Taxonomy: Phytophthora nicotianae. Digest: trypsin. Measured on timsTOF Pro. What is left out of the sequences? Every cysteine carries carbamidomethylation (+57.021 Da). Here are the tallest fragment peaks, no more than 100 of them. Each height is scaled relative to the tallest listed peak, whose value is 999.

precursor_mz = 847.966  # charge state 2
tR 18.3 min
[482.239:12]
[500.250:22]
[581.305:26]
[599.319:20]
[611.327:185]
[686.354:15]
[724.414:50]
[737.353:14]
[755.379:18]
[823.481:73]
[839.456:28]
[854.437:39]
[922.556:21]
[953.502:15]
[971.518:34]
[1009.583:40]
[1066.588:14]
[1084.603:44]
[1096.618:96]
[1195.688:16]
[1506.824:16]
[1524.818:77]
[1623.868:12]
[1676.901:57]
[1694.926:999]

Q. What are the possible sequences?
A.
* AVQNSVSSVVIPHTTR (very strong, 99%)

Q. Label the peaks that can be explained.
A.
611.327 y5
724.414 y6
823.481 y7
922.556 y8
1009.583 y9
1096.618 y10
1195.688 y11
1524.818 y14
1623.868 y15
500.250 b5
599.319 b6
686.354 b7
971.518 b10
1084.603 b11
1506.824 y14-H2O
482.239 b5-H2O
581.305 b6-H2O
755.379 b8-H2O
854.437 b9-H2O
953.502 b10-H2O
1066.588 b11-H2O
839.456 precursor-NH3++
1694.926 precursor

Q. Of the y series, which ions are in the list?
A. y5, y6, y7, y8, y9, y10, y11, y14 and y15.